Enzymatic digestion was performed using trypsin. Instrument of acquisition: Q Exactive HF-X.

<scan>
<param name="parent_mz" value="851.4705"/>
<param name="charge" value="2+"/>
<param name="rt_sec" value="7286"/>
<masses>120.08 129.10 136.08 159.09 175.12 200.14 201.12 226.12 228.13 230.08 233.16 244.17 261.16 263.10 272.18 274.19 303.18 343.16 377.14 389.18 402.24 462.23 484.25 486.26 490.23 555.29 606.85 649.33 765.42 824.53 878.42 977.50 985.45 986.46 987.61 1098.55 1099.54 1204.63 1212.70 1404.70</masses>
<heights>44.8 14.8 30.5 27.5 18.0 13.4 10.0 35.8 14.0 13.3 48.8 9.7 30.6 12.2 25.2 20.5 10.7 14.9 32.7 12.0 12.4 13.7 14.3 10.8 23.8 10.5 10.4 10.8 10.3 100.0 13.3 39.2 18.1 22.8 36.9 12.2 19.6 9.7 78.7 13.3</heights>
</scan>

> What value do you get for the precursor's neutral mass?
Neutral mass: 1700.926 Da; formula: (m/z − 1.00728) × 2.

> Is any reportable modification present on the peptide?
No.

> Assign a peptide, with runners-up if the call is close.
FLNDPQYPVLLVQR
How sure: almost certain

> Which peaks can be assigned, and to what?
175.12 = y1, 303.18 = y2, 402.24 = y3, 824.53 = y7, 987.61 = y8, 1212.70 = y10, 606.85 = y10²⁺, 261.16 = b2, 490.23 = b4, 878.42 = b7, 233.16 = a2, 462.23 = a4, 200.14 = internal-LN-CO, 226.12 = internal-PQ, 228.13 = internal-LN, 230.08 = internal-ND, 343.16 = internal-LND, 389.18 = internal-PQY, 120.08 = imm F, 136.08 = imm Y

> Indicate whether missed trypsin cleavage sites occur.
The peptide contains none.